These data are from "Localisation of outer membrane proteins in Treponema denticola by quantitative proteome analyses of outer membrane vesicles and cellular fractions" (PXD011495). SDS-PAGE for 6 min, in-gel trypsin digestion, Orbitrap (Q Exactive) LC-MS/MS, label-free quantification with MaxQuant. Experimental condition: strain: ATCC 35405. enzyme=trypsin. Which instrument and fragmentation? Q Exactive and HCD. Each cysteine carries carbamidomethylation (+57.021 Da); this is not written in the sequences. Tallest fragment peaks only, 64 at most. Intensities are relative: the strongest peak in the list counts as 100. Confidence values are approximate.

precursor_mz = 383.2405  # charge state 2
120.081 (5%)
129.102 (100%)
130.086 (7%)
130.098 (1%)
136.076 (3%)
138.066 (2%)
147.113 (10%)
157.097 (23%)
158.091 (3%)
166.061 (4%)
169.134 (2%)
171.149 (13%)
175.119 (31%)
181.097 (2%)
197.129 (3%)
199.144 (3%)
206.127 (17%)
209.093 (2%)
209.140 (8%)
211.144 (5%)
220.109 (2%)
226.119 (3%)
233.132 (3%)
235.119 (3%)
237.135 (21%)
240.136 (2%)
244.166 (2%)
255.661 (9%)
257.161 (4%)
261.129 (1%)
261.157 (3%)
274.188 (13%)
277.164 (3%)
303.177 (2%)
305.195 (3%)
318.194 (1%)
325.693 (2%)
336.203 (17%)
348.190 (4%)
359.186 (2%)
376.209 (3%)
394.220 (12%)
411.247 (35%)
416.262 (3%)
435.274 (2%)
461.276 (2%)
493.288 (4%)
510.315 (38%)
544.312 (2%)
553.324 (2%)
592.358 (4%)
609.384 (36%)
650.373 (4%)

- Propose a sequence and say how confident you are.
  GVVVHVR
Probability correct: 98%
Competing matches: -

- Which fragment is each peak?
  129.102 is a(2), 157.097 is b(2), 158.091 is y(1)-NH3, 171.149 is VV-CO internal, 175.119 is y(1), 199.144 is VV internal, 209.140 is VH-CO internal, 237.135 is VH internal, 255.661 is y(4)^2, 257.161 is y(2)-NH3, 274.188 is y(2), 305.195 is y(5)^2, 336.203 is VVH internal, 394.220 is y(3)-NH3, 411.247 is y(3), 435.274 is VVVH internal, 493.288 is y(4)-NH3, 510.315 is y(4), 592.358 is y(5)-NH3, 609.384 is y(5)

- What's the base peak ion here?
  Ion: a(2). m/z: 129.102. Corresponds to the first 2 residues (GV), charge 1+, minus CO.

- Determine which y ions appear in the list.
  y1, y2, y3, y4 and y5.